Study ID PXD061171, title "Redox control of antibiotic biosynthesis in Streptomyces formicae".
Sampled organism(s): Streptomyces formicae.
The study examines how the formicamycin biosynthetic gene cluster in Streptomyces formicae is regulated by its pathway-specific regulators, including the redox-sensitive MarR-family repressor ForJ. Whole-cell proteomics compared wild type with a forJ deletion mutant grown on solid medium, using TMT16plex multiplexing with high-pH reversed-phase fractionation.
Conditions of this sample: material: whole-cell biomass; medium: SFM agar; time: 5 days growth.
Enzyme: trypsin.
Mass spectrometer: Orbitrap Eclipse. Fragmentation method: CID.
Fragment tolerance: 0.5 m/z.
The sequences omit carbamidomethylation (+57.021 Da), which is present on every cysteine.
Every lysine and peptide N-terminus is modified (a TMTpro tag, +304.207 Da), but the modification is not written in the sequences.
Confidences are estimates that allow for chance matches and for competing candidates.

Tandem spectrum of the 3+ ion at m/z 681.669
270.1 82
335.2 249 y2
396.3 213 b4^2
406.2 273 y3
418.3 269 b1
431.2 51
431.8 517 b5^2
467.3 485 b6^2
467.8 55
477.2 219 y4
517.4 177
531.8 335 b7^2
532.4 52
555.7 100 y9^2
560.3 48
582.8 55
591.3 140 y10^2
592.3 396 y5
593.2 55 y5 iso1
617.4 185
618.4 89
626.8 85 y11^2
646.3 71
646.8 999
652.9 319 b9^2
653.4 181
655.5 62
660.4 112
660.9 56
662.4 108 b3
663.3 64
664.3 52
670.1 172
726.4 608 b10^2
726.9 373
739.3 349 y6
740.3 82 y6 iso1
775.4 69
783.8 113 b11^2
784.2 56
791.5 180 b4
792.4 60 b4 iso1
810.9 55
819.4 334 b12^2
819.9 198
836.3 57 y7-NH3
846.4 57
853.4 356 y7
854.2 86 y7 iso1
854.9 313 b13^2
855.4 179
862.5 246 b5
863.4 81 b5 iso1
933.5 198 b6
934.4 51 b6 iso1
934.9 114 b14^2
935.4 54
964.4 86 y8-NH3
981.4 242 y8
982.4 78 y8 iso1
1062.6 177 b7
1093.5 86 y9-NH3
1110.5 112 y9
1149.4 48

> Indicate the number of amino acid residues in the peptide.
Length: 15 residues.

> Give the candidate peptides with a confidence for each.
LPFEAAEQNFDAACR
Est. probability: 0.99

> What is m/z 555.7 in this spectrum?
m/z 555.7 is assigned as y9^2, that is, the last 9 residues (EQNFDAACR), charge 2+.